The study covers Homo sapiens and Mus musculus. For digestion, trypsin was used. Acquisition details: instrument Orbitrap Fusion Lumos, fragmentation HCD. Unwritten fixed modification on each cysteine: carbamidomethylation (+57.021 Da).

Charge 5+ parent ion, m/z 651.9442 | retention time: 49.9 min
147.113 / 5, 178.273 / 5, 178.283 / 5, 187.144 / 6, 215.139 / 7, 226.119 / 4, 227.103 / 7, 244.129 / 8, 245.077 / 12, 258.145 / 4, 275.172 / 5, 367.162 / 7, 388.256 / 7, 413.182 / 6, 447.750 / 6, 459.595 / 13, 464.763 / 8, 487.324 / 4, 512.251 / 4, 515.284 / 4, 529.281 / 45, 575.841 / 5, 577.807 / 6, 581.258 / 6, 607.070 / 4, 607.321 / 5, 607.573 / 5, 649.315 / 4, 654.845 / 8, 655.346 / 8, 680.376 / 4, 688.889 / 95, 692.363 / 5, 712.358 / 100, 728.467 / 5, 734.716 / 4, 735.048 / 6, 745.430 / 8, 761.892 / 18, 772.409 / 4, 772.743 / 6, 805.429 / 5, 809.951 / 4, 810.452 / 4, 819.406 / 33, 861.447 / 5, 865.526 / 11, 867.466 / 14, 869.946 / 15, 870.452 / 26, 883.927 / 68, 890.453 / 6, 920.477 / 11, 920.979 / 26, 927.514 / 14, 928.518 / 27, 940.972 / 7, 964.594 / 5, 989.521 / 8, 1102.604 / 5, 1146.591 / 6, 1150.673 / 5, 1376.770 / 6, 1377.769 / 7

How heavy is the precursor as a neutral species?
Mass (neutral) 3254.685 Da, computed as (m/z − 1.00728) × 5.

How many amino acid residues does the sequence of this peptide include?
Peptide length = 28 residues.

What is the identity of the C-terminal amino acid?
Residue: lysine (K).

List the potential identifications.
RGPGQERLYPPGDVDEIPEWVHQLVIQK [very strong, 99%]

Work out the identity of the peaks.
y1 147.113
y2 275.172
y3 388.256
y4 487.324
y6 728.467
y7 865.526
y8 964.594
y9 1150.673
y9^2 575.841
y11 1376.770
y11^2 688.889
y11^3 459.595
y12^2 745.430
y13^2 809.951
y14^2 867.466
b8^2 447.750
b9^2 529.281
b10^2 577.807
b12^2 654.845
b13^2 712.358
b14^2 761.892
b15^2 819.406
b16^2 883.927
y2-NH3 258.145
y11-NH3^2 680.376
PE internal 227.103
DE internal 245.077
PPGD internal 367.162
PEW internal 413.182
PEWV internal 512.251
PPGDVD internal 581.258
PEWVH internal 649.315
b12^2+i 655.346
y13^2+i 810.452
y11+i 1377.769

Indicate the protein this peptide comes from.
RNA demethylase ALKBH5 (ALKBH5, Q6P6C2, Homo sapiens), residues 148 to 175.

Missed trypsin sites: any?
Count: 2. Location: after R1 and R7.

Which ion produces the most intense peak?
The peak at m/z 712.358 belongs to b13^2, i.e. the first 13 residues (RGPGQERLYPPGD), charge 2+.